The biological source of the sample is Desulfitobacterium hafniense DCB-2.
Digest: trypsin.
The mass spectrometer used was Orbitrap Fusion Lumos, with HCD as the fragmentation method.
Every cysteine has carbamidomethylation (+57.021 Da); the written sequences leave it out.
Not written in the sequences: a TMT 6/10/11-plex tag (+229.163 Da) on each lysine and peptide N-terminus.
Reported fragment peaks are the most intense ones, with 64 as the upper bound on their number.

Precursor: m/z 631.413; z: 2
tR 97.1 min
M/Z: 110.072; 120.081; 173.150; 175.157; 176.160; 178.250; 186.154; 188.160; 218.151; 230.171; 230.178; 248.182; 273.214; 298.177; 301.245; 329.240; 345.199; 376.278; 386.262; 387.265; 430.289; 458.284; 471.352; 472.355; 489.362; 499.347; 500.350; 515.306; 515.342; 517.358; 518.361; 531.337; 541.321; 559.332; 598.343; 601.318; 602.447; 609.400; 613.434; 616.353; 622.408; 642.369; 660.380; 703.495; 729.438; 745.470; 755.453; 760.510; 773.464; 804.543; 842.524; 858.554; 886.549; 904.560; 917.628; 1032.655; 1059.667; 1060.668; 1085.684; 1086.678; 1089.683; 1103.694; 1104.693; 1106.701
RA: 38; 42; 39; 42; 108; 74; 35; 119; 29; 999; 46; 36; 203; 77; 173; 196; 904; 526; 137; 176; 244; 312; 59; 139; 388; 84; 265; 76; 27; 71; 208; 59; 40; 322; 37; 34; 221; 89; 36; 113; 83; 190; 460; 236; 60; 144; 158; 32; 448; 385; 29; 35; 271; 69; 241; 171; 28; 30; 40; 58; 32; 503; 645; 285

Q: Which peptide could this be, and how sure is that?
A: DITTLLK, 99%

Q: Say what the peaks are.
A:
230.17	intact tag
345.20	b1
376.28	y1
660.38	b4
773.46	b5
489.36	y2
804.54	y5
559.33	b3
458.28	b2
886.55	b6
430.29	a2
917.63	y6
703.50	y4
602.45	y3
642.37	b4-H2O
755.45	b5-H2O
745.47	a5
622.41	prec-H2O++
471.35	y2-H2O
531.34	a3
541.32	b3-H2O
858.55	a6